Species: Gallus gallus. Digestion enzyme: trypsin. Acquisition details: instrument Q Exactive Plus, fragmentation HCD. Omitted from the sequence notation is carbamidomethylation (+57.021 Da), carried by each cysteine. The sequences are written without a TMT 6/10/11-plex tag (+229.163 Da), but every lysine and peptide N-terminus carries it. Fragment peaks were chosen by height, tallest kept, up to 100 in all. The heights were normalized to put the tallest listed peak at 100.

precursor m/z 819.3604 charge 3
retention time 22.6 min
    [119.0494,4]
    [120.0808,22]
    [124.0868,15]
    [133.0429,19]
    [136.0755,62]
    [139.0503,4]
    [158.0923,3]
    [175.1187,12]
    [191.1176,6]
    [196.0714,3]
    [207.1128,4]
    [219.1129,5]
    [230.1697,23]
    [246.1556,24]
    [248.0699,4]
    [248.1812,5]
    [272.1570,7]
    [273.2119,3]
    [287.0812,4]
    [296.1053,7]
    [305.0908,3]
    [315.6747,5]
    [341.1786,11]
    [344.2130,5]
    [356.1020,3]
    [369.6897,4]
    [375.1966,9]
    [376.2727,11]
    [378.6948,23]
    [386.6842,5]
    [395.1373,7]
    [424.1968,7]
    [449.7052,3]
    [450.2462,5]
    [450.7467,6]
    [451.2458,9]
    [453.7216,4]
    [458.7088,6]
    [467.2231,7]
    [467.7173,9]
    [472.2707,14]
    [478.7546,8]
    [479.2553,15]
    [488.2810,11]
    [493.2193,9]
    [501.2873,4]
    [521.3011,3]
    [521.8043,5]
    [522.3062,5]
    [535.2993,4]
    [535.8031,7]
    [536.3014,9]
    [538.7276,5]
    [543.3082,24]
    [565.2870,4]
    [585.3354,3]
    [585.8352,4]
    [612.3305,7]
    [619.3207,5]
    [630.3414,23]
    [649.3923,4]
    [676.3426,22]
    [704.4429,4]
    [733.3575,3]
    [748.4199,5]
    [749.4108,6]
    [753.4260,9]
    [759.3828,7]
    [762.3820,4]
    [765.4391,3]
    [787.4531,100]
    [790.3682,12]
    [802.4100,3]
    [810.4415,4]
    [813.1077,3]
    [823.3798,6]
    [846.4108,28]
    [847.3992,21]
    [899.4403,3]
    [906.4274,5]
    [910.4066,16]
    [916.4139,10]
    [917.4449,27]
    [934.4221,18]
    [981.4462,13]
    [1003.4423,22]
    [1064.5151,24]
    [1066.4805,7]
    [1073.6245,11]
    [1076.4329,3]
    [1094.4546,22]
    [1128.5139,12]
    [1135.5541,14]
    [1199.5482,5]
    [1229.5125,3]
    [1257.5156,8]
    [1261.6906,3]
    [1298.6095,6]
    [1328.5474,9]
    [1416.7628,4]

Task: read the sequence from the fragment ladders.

Converting the precursor at m/z 819.3604 (3+) to neutral mass gives 2455.059 Da.

y ladder (C-terminus first), start = water + proton (19.018):
y1 175.1187: +156.1009 = R
y2 246.1556: +71.0369 = A
y3 375.1966: +129.0410 = E
y4 488.2810: +113.0844 = L/I
y5 619.3207: +131.0397 = M
y6 676.3426: +57.0219 = G
y7 823.3798: +147.0372 = M(+15.99)
y8 910.4066: +87.0268 = S
y9 981.4462: +71.0396 = A
y10 1128.5139: +147.0677 = F
y11 1199.5482: +71.0343 = A
Last y ion to MH+: 1256.52 = a gap that this step does not resolve

b ions in order from the N-terminus, measured from a proton (1.007):
b1 344.2130: +343.2057 = N with the terminal +229.16
b2 472.2707: +128.0577 = Q
b3 543.3082: +71.0375 = A
b4 630.3414: +87.0332 = S
b5 790.3682: +160.0268 = C(+57.02)
b6 847.3992: +57.0310 = G
b7 934.4221: +87.0229 = S
b8 1094.4546: +160.0325 = C(+57.02)
b9 1257.5156: +163.0610 = Y
b10 1328.5474: +71.0318 = A

Answer: the peptide is NQASCGSCYAFASM[Oxidation]GMLEAR, with calculated mass 2455.059 Da. The masses do not tell L from I, so that choice is not read from the ladders.

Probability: 0.99
Peaks accounted for:
120.0808,imm F
133.0429,imm C(cam)
136.0755,imm Y
158.0923,y(1)-NH3
175.1187,y(1)
230.1697,intact tag
246.1556,y(2)
287.0812,internal SCG-H2O
305.0908,internal SCG
344.2130,b(1)
375.1966,y(3)
395.1373,internal CYA
472.2707,b(2)
488.2810,y(4)
543.3082,b(3)
612.3305,b(4)-H2O
619.3207,y(5)
630.3414,b(4)
676.3426,y(6)
759.3828,y(7)-CH4SO
790.3682,b(5)
823.3798,y(7)
846.4108,y(8)-CH4SO
847.3992,b(6)
906.4274,a(7)
910.4066,y(8)
916.4139,b(7)-H2O
917.4449,y(9)-CH4SO
934.4221,b(7)
981.4462,y(9)
1064.5151,y(10)-CH4SO
1076.4329,b(8)-H2O
1094.4546,b(8)
1128.5139,y(10)
1135.5541,y(11)-CH4SO
1199.5482,y(11)
1229.5125,a(9)
1257.5156,b(9)
1298.6095,y(12)-CH4SO
1328.5474,b(10)